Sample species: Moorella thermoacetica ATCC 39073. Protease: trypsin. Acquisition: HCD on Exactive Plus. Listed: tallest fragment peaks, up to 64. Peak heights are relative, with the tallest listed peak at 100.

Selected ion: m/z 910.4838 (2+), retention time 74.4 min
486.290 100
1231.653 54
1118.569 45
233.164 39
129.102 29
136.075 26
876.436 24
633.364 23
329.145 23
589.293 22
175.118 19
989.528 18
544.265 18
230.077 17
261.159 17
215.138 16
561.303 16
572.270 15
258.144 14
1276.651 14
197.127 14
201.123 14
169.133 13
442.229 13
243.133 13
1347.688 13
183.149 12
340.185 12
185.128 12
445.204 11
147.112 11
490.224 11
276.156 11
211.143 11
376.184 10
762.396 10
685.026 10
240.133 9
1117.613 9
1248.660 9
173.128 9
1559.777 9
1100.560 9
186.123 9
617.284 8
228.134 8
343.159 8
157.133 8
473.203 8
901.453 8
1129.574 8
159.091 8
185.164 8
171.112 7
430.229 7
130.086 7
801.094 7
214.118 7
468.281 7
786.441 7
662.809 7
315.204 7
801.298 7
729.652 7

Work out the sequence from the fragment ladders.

The precursor ion at m/z 910.4838 carries charge 2+, so its neutral mass is 1818.953 Da.

y ions in order from the C-terminus, measured from water plus a proton (19.018):
y1 147.112: +128.094 = K
y2 276.156: +129.044 = E
y4 486.290: +210.134 = tentatively L/I + P, order unknown
y5 633.364: +147.074 = F
y6 762.396: +129.032 = E
y7 876.436: +114.040 = N
y8 989.528: +113.092 = L/I
y9 1118.569: +129.041 = E
y10 1231.653: +113.084 = L/I
y(n) 1559.777: +328.124 = an unassigned stretch
Taking the last y ion from MH+ leaves 260.18 = an unassigned stretch

b series, read from the N-terminus, beginning at a proton (1.007):
b2 261.159: +260.152 = tentatively F + L/I, order unknown
b3 376.184: +115.025 = D
b4 490.224: +114.040 = N
b5 589.293: +99.069 = V

Partial sequence: [gap 260.152]DNVLELNEF[gap 210.134]EK. Any L could be I.

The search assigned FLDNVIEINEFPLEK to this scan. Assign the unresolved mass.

The gap of 260.152 is FL, calculated 260.152.
The gap of 210.134 is PL, calculated 210.137.
Total: 1818.940 Da calculated, 1818.953 Da from the precursor.

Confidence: fairly confident
Marked peaks: 147.11 is y_1, 276.16 is y_2, 486.29 is y_4, 633.36 is y_5, 762.40 is y_6, 876.44 is y_7, 989.53 is y_8, 1118.57 is y_9, 1231.65 is y_10, 1559.78 is y_13, 261.16 is b_2, 376.18 is b_3, 490.22 is b_4, 589.29 is b_5, 129.10 is y_1-H2O, 130.09 is y_1-NH3, 258.14 is y_2-H2O, 468.28 is y_4-H2O, 1100.56 is y_9-H2O, 473.20 is b_4-NH3, 572.27 is b_5-NH3, 233.16 is a_2, 561.30 is a_5, 183.15 is int. PL-CO, 186.12 is int. NV-CO, 211.14 is int. PL, 214.12 is int. NV, 215.14 is int. IE-CO, 228.13 is int. IN, 230.08 is int. DN, 243.13 is int. IE, 329.15 is int. DNV, 340.19 is int. PLE, 343.16 is int. LDN, 442.23 is int. LDNV